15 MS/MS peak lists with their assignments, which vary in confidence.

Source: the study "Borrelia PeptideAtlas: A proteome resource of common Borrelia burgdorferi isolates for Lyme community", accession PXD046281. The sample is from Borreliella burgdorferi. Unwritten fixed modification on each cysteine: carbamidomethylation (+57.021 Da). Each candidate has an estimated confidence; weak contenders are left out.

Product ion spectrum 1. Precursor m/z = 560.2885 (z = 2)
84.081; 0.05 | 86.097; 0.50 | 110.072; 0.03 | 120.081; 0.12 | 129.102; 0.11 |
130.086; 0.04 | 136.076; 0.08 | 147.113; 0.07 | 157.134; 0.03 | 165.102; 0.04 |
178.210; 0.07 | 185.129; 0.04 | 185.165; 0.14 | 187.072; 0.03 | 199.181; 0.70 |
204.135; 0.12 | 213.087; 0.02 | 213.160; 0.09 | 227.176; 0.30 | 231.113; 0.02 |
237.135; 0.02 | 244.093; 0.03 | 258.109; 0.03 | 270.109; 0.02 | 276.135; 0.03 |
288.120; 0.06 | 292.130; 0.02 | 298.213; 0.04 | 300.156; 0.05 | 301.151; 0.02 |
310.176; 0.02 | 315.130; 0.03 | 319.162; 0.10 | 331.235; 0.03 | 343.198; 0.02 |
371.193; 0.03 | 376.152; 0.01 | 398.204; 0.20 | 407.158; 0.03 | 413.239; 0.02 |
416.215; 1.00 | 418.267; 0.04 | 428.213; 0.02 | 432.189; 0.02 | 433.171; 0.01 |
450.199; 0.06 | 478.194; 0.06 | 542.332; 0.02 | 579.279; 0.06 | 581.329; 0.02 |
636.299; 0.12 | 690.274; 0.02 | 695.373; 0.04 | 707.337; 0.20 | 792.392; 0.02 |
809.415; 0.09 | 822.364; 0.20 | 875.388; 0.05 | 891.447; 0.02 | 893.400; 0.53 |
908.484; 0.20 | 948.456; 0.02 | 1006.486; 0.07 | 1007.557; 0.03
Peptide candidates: {"LLADAGYPN[Deamidated]GK": 0.99}
Fragment assignments: y1 +K 147.113, y2 +G 204.135, y3 +N[Deamidated] 319.162, y4 +P 416.215, y5 +Y 579.279, y6 +G 636.299, y7 +A 707.337, y8 +D 822.364, y9 +A 893.400, y10 +L 1006.486, b2 +LL 227.176, b3 +A 298.213, b4 +D 413.239, y1-H2O 129.102, y1-NH3 130.086, y3-H2O 301.151, y4-H2O 398.204, y9-H2O 875.388, a2 199.181, int. LA-CO 157.134, int. LA 185.129, int. AD 187.072, int. PN[Deamidated] 213.087, int. DAG 244.093, int. ADA 258.109, int. PN[Deamidated]G 270.109, int. AGY 292.130, int. LAD 300.156, int. ADAG 315.130, int. LADA 371.193, int. YPN[Deamidated] 376.152, int. DAGY 407.158, int. GYPN[Deamidated] 433.171, imm(K-NH3) 84.081, imm(L/I) 86.097, imm(Y) 136.076

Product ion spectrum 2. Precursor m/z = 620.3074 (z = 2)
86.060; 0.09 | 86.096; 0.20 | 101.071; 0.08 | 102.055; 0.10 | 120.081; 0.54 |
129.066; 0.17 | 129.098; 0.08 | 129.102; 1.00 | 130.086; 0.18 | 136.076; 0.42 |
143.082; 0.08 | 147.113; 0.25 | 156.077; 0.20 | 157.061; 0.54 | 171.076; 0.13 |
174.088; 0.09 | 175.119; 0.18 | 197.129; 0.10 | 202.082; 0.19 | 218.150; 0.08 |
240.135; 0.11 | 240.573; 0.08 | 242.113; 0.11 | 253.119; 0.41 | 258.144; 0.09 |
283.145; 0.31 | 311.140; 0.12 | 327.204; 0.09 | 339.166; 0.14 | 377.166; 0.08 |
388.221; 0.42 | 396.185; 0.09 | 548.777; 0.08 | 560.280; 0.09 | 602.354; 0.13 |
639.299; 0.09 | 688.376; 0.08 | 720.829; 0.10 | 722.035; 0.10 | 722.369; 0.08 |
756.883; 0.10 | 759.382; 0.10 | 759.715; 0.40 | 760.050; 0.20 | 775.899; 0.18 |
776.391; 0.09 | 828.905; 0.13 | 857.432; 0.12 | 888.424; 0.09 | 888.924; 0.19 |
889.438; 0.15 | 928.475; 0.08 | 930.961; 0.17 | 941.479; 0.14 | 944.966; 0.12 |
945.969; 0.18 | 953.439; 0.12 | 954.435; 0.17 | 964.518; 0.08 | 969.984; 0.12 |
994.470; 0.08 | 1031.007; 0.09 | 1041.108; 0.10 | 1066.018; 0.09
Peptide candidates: none found

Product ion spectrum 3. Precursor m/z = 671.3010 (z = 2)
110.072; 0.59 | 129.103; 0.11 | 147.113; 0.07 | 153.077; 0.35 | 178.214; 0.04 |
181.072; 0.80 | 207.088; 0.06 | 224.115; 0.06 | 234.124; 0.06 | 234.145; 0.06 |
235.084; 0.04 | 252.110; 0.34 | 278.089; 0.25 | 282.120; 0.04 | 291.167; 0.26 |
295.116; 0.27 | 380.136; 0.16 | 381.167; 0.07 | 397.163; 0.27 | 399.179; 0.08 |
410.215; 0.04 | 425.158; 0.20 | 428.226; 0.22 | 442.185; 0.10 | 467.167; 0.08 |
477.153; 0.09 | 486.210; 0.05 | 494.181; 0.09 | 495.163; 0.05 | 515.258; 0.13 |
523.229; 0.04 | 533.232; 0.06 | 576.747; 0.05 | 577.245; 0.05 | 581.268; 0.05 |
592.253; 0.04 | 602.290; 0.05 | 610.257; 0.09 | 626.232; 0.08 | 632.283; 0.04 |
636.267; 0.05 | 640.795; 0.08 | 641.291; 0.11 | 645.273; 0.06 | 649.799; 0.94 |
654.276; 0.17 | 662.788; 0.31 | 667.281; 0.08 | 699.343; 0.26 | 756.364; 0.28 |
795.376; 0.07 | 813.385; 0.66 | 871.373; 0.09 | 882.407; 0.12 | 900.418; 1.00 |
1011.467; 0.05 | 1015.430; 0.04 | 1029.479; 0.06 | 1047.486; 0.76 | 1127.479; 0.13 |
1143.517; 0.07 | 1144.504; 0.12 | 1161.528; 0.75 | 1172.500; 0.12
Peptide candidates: {"[Acetyl]-HNFSGGPSSHGSK with an M+1 precursor": 0.90}
Fragment assignments: y1 +K 147.113, y2 +S 234.145, y3 +G 291.167, y4 +H 428.226, y5 +S 515.258, y6 +S 602.290, y7 +P 699.343, y8 +G 756.364, y9 +G 813.385, y10 +S 900.418, y11 +F 1047.486, y12 +N 1161.528, y12^2+ 581.268, y1-H2O 129.103, y4-H2O 410.215, y9-H2O 795.376, y10-H2O 882.407, y11-H2O 1029.479, y12-H2O 1143.517, y12-NH3 1144.504, int. SHG 282.120, imm(H) 110.072

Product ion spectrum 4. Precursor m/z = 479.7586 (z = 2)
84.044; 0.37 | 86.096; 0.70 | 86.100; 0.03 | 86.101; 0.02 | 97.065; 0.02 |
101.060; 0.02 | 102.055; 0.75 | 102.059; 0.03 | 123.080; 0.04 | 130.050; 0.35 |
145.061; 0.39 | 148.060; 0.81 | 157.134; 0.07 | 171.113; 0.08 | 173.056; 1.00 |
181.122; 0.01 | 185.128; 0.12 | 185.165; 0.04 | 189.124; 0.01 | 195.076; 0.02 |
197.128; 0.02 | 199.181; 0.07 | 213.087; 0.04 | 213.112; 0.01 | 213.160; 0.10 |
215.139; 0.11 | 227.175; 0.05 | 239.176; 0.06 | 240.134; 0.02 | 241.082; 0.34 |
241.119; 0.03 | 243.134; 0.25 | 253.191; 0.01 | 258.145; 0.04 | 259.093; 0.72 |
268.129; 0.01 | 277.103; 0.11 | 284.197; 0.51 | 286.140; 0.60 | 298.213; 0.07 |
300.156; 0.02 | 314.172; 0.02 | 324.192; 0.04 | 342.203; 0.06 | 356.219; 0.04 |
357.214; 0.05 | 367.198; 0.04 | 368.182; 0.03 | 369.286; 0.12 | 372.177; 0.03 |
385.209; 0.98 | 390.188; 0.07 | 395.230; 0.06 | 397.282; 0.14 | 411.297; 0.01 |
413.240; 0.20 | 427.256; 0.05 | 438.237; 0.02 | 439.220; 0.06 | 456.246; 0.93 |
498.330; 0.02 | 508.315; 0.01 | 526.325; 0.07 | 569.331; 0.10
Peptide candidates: {"[Acetyl]-KN[Deamidated]VALNEK": 0.90}
Fragment assignments: b1 +[Acetyl]-K 171.113, b2 +N[Deamidated] 286.140, b3 +V 385.209, b4 +A 456.246, b5 +L 569.331, b2-H2O 268.129, b3-H2O 367.198, b3-NH3 368.182, b4-H2O 438.237, b4-NH3 439.220, a2 258.145, a3 357.214, int. VAL 284.197, imm(E-H2O) 84.044, imm(L/I) 86.096, imm(E) 102.055

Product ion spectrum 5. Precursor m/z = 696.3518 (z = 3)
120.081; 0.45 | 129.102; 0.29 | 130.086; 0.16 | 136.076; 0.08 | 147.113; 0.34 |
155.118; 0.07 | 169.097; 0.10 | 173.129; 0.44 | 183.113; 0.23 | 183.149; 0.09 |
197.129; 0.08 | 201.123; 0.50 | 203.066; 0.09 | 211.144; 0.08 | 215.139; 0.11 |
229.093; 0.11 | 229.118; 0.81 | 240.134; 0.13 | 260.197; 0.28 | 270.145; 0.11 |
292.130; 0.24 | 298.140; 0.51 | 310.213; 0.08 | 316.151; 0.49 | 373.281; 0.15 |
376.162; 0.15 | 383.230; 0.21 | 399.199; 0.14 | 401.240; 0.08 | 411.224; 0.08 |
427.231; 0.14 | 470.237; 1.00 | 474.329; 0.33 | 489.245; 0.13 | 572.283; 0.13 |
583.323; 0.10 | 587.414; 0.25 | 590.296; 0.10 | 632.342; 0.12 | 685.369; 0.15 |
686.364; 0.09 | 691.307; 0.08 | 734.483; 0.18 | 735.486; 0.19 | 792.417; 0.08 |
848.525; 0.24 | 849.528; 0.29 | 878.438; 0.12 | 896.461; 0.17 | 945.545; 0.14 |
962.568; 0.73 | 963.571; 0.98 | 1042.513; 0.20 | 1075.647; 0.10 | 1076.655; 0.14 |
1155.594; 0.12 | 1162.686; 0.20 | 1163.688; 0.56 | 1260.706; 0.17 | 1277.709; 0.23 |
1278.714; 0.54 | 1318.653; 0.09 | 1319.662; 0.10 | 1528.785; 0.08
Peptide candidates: no confident match

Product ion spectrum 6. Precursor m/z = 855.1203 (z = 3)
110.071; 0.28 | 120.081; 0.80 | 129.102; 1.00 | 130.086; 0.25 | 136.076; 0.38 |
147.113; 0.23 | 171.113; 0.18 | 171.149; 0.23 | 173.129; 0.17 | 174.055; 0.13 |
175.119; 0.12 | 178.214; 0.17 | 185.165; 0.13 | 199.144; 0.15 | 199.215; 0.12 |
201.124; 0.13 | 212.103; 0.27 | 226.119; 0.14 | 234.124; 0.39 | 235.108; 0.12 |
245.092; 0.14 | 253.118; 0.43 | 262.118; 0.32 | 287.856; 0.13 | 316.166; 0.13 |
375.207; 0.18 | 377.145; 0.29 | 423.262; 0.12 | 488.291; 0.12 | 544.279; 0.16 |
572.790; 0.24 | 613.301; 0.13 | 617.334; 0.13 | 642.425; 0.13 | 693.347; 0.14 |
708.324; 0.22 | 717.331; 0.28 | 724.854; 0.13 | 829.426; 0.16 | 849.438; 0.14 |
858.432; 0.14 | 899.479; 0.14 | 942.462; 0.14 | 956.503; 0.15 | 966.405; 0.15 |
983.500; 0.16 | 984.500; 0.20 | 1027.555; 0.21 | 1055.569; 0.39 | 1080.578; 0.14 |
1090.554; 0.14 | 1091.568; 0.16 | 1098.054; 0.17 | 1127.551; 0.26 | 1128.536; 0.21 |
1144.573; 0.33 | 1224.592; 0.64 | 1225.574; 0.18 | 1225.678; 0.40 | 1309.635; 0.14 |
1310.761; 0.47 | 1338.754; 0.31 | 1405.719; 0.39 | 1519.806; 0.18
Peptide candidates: unidentified

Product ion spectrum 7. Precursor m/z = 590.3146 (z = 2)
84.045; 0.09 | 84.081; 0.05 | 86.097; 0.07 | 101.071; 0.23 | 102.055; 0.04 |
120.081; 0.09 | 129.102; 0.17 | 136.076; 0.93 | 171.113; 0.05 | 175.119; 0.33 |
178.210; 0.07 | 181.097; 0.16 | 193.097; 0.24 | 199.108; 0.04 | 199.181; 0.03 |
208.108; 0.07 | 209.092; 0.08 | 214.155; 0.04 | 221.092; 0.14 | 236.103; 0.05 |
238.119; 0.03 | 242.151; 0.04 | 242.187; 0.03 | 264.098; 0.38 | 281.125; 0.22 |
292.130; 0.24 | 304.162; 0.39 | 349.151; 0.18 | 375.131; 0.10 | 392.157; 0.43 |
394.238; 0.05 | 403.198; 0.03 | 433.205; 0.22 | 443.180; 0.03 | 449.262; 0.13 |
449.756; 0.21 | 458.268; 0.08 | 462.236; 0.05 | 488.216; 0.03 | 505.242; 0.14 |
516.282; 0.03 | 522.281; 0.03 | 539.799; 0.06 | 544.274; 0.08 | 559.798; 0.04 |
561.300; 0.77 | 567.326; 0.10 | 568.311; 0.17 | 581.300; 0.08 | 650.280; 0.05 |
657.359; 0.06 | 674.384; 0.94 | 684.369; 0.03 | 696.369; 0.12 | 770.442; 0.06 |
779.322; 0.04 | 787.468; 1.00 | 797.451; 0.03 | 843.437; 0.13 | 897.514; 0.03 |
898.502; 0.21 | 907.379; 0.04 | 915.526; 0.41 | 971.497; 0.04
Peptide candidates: {"[Acetyl]-GYQLIKEER with an M+2 precursor": 0.90}
Fragment assignments: y1 +R 175.119, y2 +E 304.162, y3 +E 433.205, y4 +K 561.300, y5 +I 674.384, y6 +L 787.468, y6^2+ 394.238, y7 +Q 915.526, y7^2+ 458.268, y8^2+ +Y 539.799, y4-NH3 544.274, y5-NH3 657.359, y6-NH3 770.442, y7-H2O 897.514, y7-NH3 898.502, y7-H2O^2+ 449.262, y7-NH3^2+ 449.756, int. QL-CO 214.155, int. QL 242.151, int. IK 242.187, int. YQ 292.130, imm(E-H2O) 84.045, imm(K-NH3) 84.081, imm(L/I) 86.097, imm(Q) 101.071, imm(E) 102.055, imm(Y) 136.076

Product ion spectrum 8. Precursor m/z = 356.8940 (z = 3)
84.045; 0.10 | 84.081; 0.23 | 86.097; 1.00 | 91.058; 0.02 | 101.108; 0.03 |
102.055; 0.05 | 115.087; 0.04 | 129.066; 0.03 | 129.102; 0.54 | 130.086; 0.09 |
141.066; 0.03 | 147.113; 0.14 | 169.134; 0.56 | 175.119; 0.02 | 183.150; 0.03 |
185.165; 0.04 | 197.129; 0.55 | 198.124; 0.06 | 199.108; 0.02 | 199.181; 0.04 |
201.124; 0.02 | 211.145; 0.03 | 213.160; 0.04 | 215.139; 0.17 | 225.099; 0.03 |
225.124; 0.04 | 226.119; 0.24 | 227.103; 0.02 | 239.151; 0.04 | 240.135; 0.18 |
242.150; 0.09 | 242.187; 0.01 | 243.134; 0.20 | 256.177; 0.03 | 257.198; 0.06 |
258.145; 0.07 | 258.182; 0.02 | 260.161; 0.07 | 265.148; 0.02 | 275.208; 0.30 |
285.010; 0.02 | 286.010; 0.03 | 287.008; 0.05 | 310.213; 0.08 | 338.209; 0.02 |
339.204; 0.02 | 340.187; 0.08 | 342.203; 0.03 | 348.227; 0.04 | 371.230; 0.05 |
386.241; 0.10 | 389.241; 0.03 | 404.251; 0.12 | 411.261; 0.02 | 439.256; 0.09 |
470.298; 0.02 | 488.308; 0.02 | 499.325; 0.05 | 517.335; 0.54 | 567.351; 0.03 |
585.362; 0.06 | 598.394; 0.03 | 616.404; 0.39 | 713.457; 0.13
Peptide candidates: unknown

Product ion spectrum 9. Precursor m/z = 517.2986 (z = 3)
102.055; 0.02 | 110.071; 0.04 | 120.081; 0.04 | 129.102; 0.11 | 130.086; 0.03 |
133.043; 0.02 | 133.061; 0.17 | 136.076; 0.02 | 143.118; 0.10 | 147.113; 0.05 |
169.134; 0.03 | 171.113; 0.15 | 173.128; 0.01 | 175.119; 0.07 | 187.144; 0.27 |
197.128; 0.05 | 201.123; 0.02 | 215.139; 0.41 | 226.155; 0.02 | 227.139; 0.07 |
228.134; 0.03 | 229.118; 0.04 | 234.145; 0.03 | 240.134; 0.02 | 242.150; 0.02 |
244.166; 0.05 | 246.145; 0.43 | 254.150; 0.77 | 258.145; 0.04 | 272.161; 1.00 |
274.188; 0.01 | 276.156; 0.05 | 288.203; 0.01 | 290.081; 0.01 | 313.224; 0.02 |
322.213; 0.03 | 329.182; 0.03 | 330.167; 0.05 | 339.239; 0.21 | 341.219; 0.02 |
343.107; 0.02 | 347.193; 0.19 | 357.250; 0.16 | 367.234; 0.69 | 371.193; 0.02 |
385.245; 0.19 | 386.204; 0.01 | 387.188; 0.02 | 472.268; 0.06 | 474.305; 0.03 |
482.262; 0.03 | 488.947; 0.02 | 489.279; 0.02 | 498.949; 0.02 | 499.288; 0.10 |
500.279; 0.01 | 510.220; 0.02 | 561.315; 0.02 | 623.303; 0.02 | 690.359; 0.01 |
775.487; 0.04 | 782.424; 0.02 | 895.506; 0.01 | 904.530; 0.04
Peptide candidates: {"[Acetyl]-KTISYIKN[Deamidated]N[Deamidated]AILK": 0.90}
Fragment assignments: y1 +K 147.113, y3^2+ +IL 187.144, b1 +[Acetyl]-K 171.113, b2 +T 272.161, b3 +I 385.245, y1-H2O 129.102, y1-NH3 130.086, b2-H2O 254.150, b3-H2O 367.234, a1 143.118, a2 244.166, a3 357.250, int. IS-CO 173.128, int. TI-H2O 197.128, int. IS 201.123, int. TI 215.139, imm(Y) 136.076

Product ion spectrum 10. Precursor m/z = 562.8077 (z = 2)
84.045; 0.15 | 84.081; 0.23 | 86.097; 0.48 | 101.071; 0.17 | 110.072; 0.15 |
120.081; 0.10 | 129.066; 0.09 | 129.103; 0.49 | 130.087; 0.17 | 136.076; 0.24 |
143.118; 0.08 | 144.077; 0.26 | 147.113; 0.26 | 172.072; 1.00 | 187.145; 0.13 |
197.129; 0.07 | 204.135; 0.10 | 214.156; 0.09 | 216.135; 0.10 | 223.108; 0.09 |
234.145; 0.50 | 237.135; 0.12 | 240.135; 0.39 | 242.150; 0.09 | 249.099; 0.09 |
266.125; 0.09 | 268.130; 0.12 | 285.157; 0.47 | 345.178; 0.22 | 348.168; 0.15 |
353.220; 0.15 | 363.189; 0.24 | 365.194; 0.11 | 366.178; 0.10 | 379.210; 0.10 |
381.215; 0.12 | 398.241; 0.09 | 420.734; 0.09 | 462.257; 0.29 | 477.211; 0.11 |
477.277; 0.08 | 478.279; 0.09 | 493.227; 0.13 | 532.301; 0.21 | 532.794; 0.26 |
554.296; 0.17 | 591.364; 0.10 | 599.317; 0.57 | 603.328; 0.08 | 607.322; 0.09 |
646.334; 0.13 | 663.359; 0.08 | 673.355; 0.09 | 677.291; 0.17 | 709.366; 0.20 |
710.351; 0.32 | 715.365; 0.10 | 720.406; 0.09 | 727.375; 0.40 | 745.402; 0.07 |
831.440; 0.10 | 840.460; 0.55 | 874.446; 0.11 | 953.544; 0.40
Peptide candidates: {"[Acetyl]-Q[Deamidated]LLQHVESK": 0.80, "[Acetyl]-QLLQHVESK with an M+1 precursor": 0.10}
Fragment assignments for the first candidate: y1 +K 147.113, y2 +S 234.145, y3 +E 363.189, y4 +V 462.257, y5 +H 599.317, y6 +Q 727.375, y7 +L 840.460, y7^2+ 420.734, y8 +L 953.544, y8^2+ 477.277, y1-H2O 129.103, y1-NH3 130.087, y2-H2O 216.135, y3-H2O 345.178, y6-H2O 709.366, y6-NH3 710.351, int. LQ-CO 214.156, int. HV 237.135, int. LQ 242.150, int. QH 266.125, int. HVE-H2O 348.168, int. QHV 365.194, int. HVE 366.178, int. LQH 379.210, int. LQHV 478.279, imm(E-H2O) 84.045, imm(K-NH3) 84.081, imm(L/I) 86.097, imm(Q) 101.071, imm(H) 110.072

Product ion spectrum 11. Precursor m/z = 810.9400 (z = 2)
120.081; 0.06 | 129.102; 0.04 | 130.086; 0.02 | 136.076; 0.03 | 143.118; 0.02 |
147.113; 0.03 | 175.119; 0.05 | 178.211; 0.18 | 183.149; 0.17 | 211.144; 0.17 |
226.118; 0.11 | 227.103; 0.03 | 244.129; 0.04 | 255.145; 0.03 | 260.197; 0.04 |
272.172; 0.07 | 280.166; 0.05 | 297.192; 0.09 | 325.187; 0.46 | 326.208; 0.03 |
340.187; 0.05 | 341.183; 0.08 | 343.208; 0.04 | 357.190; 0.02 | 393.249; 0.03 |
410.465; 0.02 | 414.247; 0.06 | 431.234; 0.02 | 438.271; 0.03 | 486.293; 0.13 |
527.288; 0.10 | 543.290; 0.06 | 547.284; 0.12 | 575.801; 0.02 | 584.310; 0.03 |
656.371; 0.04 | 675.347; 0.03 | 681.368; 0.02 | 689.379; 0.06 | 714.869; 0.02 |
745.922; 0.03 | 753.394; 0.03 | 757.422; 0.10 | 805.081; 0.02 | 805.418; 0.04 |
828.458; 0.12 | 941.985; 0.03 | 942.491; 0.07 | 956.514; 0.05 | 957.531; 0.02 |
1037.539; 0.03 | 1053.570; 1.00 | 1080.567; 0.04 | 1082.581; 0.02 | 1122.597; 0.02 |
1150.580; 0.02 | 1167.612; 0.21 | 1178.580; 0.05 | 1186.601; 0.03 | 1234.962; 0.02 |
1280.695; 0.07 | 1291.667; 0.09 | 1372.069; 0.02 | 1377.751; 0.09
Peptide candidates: {"[Acetyl]-SLPLNPQATIEAAPR with an M+1 precursor": 0.99}
Fragment assignments: y1 +R 175.119, y2 +P 272.172, y3 +A 343.208, y4 +A 414.247, y5 +E 543.290, y6 +I 656.371, y7 +T 757.422, y8 +A 828.458, y9 +Q 956.514, y10 +P 1053.570, y10^2+ 527.288, y11 +N 1167.612, y11^2+ 584.310, y12 +L 1280.695, y13 +P 1377.751, y13^2+ 689.379, y14^2+ +L 745.922, b3 +[Acetyl]-SLP 340.187, y2-NH3 255.145, y11-NH3 1150.580, y11-NH3^2+ 575.801, int. LP-CO 183.149, int. LP 211.144, int. PQ 226.118, int. PLN 325.187, int. LPLN 438.271, y9 M+1 957.531

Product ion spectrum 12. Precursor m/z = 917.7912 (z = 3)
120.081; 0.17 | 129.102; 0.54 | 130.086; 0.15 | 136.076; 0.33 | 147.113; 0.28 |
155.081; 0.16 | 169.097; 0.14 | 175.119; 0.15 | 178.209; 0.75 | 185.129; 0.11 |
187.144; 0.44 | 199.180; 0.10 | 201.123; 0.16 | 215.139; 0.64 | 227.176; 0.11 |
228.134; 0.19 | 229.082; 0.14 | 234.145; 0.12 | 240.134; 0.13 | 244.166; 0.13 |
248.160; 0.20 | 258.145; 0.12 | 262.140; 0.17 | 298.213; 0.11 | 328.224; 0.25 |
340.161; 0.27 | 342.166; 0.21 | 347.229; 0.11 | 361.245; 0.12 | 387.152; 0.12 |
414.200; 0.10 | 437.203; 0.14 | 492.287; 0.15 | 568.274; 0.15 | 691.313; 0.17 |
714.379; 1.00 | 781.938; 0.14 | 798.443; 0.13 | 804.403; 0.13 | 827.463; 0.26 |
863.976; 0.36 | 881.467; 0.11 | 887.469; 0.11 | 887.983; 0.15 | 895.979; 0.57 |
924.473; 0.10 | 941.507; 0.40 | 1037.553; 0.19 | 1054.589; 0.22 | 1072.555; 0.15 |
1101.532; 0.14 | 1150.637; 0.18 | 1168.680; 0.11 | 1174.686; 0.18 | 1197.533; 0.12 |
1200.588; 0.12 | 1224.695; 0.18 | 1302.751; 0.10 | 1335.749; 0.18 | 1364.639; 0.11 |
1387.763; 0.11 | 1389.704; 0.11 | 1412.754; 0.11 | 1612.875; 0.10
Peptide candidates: unassigned

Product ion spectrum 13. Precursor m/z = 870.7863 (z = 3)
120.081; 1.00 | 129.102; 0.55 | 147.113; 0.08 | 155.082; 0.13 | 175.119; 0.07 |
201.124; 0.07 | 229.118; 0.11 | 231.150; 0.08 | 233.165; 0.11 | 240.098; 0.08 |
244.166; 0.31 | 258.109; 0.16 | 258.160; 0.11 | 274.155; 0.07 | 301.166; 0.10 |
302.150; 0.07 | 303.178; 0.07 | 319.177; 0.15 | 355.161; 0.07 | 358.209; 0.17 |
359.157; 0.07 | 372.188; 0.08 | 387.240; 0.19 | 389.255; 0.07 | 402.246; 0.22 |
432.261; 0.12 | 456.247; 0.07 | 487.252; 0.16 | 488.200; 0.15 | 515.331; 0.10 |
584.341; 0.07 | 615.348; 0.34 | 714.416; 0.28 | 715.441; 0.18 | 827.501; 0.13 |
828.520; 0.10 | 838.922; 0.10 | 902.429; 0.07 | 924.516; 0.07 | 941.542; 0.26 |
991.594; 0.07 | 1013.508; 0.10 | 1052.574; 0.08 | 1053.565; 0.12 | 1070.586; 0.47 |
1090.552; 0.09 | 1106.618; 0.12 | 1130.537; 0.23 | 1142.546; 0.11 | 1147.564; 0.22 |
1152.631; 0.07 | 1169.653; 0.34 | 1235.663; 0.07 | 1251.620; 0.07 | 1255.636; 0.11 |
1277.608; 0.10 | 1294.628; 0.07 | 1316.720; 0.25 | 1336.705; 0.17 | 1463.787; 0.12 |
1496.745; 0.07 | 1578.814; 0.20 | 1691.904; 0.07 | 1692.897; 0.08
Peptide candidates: no reliable match

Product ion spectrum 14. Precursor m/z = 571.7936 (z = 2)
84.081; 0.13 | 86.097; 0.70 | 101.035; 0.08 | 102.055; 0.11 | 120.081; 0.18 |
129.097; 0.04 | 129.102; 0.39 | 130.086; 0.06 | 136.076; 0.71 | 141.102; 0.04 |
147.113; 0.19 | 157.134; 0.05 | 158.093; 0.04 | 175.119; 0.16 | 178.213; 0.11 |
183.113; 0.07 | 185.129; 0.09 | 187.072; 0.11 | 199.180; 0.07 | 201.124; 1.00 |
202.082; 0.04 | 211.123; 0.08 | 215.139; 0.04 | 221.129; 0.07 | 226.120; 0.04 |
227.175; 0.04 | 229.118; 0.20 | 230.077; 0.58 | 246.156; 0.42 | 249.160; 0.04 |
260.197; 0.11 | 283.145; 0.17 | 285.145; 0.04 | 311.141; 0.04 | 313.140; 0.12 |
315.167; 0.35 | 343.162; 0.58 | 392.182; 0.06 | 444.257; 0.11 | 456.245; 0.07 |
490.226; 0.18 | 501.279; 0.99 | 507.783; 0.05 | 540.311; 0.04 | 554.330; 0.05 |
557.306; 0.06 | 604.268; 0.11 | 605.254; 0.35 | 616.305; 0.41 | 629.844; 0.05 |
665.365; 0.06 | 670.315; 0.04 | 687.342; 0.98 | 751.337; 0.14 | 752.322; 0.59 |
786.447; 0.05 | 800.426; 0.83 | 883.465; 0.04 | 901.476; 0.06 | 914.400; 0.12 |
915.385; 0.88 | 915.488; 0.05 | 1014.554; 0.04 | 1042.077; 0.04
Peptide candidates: {"[Acetyl]-GEIIADGPATR with an M+1 precursor": 0.90}
Fragment assignments: y1 +R 175.119, y4 +PAT 444.257, y5 +G 501.279, y6 +D 616.305, y7 +A 687.342, y8 +I 800.426, y1-NH3 158.093, y7-NH3 670.315, int. GPA 226.120, imm(L/I) 86.097, imm(E) 102.055

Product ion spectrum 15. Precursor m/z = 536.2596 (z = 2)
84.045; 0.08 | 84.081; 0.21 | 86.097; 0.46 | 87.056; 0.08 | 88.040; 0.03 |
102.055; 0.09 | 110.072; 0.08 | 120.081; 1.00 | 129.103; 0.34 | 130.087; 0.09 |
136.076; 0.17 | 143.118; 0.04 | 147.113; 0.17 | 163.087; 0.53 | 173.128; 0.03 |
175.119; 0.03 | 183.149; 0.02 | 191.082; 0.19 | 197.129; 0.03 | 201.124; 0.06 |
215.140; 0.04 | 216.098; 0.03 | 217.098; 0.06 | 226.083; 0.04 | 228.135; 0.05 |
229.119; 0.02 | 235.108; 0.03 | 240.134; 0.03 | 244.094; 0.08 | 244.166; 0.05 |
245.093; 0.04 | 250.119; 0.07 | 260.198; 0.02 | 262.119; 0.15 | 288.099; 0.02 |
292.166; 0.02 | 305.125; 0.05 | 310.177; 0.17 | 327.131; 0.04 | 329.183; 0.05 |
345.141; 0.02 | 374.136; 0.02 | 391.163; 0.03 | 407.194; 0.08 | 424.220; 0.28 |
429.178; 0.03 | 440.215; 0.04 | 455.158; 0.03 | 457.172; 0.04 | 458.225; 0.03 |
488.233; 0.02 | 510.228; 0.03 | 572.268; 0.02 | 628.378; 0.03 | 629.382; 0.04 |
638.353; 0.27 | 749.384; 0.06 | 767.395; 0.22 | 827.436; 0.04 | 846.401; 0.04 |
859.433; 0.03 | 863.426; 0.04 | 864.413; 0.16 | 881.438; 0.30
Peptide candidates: {"[Acetyl]-FNETINYK with an M+1 precursor": 0.90}
Fragment assignments: y1 +K 147.113, y2 +Y 310.177, y3 +N 424.220, y5 +TI 638.353, y6 +E 767.395, y7 +N 881.438, y1-H2O 129.103, y1-NH3 130.087, y2-H2O 292.166, y3-NH3 407.194, y6-H2O 749.384, y7-H2O 863.426, y7-NH3 864.413, int. TI-H2O 197.129, int. TI 215.140, int. NE-CO 216.098, int. NE-H2O 226.083, int. IN 228.135, int. NE 244.094, int. NET-H2O 327.131, int. TIN 329.183, int. NET 345.141, int. NETI 458.225, imm(E-H2O) 84.045, imm(K-NH3) 84.081, imm(L/I) 86.097, imm(N) 87.056, imm(E) 102.055, imm(F) 120.081, imm(Y) 136.076